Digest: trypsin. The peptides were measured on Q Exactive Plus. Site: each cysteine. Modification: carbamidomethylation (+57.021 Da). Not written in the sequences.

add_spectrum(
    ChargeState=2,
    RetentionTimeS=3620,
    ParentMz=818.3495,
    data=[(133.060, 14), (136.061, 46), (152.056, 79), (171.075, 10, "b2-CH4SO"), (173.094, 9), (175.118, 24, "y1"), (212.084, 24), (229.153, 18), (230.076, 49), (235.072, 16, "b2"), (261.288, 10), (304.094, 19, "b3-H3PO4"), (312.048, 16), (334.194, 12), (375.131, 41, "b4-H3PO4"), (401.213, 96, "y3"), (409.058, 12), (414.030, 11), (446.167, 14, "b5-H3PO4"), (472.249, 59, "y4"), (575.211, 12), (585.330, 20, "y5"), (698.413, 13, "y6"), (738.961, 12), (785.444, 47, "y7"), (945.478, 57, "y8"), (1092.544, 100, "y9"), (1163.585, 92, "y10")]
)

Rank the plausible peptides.
SM[Oxidation]S[Phospho]AAFCSLLAPER (good, 95%)

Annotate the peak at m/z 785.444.
At m/z 785.444: y7, corresponding to the last 7 residues (SLLAPER), charge 1+.